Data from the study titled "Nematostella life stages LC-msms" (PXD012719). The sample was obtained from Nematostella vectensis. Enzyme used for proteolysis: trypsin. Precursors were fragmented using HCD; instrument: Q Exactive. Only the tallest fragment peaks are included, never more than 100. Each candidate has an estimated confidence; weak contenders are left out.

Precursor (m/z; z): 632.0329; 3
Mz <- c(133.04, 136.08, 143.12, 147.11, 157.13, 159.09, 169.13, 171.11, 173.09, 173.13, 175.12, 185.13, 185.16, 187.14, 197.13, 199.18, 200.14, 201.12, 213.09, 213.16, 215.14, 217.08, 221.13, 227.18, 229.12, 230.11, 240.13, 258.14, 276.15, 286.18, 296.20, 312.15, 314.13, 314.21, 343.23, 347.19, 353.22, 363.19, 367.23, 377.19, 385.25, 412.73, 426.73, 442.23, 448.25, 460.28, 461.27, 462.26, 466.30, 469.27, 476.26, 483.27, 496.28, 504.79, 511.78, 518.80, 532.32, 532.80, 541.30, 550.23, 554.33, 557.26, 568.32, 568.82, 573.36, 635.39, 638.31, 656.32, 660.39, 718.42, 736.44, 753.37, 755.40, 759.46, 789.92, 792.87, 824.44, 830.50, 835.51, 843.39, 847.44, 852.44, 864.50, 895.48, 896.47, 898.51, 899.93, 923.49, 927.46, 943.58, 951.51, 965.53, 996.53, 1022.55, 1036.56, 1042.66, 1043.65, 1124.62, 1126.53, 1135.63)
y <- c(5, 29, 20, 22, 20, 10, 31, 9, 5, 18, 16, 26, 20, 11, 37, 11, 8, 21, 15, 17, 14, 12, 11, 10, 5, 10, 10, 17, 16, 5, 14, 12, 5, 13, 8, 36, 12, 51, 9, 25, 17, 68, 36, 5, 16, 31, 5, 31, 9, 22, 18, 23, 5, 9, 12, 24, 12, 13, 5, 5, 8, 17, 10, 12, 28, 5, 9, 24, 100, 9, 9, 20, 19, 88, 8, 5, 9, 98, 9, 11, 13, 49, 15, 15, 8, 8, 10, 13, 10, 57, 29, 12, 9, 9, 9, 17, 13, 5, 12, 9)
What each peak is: y1 +K (147.11) | y2 +E (276.15) | y3 +A (347.19) | y4 +L (460.28) | y5 +I (573.36) | y6 +S (660.39) | y7 +V (759.46) | y8 +A (830.50) | y9 +L (943.58) | y10 +V (1042.66) | b2 +VP (197.13) | b3 +D (312.15) | b5 +TK (541.30) | b6 +D (656.32) | b7 +P (753.37) | b7^2+ (377.19) | b8 +V (852.44) | b8^2+ (426.73) | b9 +V (951.51) | b9^2+ (476.26) | b10^2+ +L (532.80) | b11 +A (1135.63) | b11^2+ (568.32) | y2-H2O (258.14) | b6-H2O (638.31) | a2 (169.13) | a8 (824.44) | int. AV-CO (143.12) | int. LA-CO (157.13) | int. AV (171.11) | int. SI-CO (173.13) | int. LA (185.13) | int. VL-CO (185.16) | int. IL-CO (199.18) | int. SI (201.12) | int. PD (213.09) | int. VL (213.16) | int. DT (217.08) | int. IL (227.18) | int. PVV (296.20) | int. PDT (314.13) | int. SIL (314.21) | int. PDTK (442.23) | int. PDTKD (557.26) | b11^2+ 13C (568.82)
Putative peptide: VPDTKDPVVLAVSILAEK
P(correct): 99%
Chemical formula: C86H148N20O27
Error: -2.9 ppm
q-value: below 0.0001
From protein: Uncharacterized protein (NEMVEDRAFT_v1g233881, A7RFJ9)
Neutral mass: 1893.077 Da
Order not shown by the fragments: V1-P2, T4-K5